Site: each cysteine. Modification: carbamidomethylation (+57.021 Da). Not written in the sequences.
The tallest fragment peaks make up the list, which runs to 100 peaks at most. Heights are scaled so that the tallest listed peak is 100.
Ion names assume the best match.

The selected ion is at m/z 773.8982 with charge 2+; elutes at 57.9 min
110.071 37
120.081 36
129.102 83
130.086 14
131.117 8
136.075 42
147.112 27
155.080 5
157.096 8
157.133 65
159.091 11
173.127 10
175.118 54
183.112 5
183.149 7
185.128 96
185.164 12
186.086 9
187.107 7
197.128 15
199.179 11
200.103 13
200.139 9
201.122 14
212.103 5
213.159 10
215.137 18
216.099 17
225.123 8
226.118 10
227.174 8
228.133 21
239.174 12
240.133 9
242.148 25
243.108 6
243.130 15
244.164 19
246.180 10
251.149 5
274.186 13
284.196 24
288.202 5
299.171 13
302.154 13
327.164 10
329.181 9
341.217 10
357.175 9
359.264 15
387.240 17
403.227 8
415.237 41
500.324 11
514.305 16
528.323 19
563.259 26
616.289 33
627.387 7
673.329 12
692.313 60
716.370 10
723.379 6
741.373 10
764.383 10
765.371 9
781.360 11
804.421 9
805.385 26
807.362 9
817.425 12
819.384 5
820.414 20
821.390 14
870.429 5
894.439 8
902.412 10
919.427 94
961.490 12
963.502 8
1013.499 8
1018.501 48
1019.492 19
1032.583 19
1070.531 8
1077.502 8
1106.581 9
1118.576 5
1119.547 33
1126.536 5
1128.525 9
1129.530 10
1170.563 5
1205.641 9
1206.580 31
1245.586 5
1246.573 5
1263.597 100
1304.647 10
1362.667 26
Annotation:
- y11, 1263.597
- b2, 185.128
- y7, 919.427
- int VG-28, 129.102
- a2, 157.133
- y1, 175.118
- y8, 1018.501
- y9, 1119.547
- y10, 1206.580
- y4, 563.259
- y6, 805.385
- y12, 1362.667
- b3, 284.196
- int NL, 228.133
- int TV, 201.122
- y2, 274.186
- int LV-28, 185.164
- y12-17^2, 673.329
- b4, 341.217
- int TV-28, 173.127
- int LV, 213.159
- int NLE, 357.175
- int NL-28, 200.139
- int VG, 157.096
- y3, 403.227
- int TV-18, 183.112
- y11-17, 1246.573
- y11-18, 1245.586
Best match: ALVGSTVNLECEVR (confidence 99%)
Chemical formula: C64H111N19O23S
Calculated monoisotopic mass: 1545.7821 Da
Share of listed intensity explained: 47%
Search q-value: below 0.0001
Precursor neutral mass: 1545.782 Da
Stretches of unproven order: A1-L2, L9-E10

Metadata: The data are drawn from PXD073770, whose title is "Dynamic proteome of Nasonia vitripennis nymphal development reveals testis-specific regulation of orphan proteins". Sampled organism(s): Nasonia vitripennis. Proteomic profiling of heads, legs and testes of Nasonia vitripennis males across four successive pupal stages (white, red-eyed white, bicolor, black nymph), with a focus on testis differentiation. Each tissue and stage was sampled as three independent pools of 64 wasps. Enzymatic digestion was performed using trypsin. The peptides were measured on Q Exactive HF.